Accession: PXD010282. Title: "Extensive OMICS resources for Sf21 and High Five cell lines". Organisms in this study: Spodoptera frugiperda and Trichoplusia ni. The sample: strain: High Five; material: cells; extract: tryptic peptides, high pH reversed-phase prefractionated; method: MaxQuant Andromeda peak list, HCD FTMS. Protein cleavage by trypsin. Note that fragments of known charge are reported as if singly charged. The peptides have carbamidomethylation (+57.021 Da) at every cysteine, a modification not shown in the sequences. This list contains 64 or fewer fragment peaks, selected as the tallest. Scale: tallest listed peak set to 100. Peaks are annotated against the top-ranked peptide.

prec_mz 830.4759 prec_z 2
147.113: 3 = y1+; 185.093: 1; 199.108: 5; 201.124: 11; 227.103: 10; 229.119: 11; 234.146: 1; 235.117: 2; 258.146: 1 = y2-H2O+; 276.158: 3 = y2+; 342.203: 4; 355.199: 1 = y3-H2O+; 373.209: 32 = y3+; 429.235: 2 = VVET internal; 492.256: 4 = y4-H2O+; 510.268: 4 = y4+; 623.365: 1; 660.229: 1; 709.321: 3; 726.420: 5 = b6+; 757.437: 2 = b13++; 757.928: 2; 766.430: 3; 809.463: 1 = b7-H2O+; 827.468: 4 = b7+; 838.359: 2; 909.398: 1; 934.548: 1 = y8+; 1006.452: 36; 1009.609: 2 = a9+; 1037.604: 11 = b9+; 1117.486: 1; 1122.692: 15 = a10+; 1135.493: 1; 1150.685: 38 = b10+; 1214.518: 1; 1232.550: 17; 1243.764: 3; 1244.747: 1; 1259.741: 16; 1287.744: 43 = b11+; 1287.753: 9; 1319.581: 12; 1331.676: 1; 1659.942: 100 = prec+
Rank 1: LREVVETPLLHPEK
Certainty: almost certain
Modified residues: none
Molecular formula: C75H126N20O22
Theoretical neutral mass: 1658.9356 Da
Mass error: +1.0 ppm
Cleavages seen: 7 of 13
Measured neutral mass: 1658.937 Da
Order taken from the database: L1-E6, P8-L9